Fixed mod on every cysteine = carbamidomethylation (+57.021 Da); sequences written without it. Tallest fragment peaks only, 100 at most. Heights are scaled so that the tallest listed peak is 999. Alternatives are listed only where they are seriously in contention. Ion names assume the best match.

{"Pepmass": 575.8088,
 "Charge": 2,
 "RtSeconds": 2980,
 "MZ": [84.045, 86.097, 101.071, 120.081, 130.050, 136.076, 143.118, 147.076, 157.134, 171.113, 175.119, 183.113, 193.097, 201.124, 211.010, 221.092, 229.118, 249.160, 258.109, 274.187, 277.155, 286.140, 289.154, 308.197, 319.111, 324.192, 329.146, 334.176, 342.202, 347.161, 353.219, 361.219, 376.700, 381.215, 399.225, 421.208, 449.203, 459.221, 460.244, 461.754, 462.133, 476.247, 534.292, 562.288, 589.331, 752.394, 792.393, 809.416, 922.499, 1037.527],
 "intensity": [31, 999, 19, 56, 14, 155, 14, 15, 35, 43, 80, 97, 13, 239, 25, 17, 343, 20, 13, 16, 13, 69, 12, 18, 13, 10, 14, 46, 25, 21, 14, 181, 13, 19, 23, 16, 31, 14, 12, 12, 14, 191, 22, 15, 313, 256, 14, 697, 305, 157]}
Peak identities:
mz,ion
175.119,y1
274.187,y2
361.219,y3
476.247,y4
589.331,y5
752.394,y6
376.700,y6^2
809.416,y7
922.499,y8
461.754,y8^2
1037.527,y9
229.118,b2
342.202,b3
399.225,b4
562.288,b5
459.221,y4-NH3
792.393,y7-NH3
324.192,b3-H2O
381.215,b4-H2O
201.124,a2
534.292,a5
143.118,internal-LG-CO
171.113,internal-LG
193.097,internal-GY-CO
221.092,internal-GY
249.160,internal-YL-CO
277.155,internal-YL
286.140,internal-DLG
334.176,internal-LGY
449.203,internal-DLGY
86.097,Imm-L/I
136.076,Imm-Y
Peptide matches:
  LDLGYLDSVR (firm, 99%)
Theoretical neutral mass: 1149.6030 Da
Matched intensity: 91%
Cleavages seen: 9 of 9
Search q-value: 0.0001
Source protein: Light-dependent protochlorophyllide reductase (por, Q59987)
Position in protein: 62-71
Organism: Synechocystis sp.
Stretches of unproven order: none

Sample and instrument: Material from Synechocystis sp. PCC 6803 substr. GT-I was analysed. Conditions of this sample: strain: PCC 6803 substrain GT-I; material: cells; medium: BG-11; setting: turbidostat photobioreactor, artificial day-night light regime, 7% CO2. Protease for the digest: trypsin. MS instrument: Q Exactive HF | fragmentation: HCD.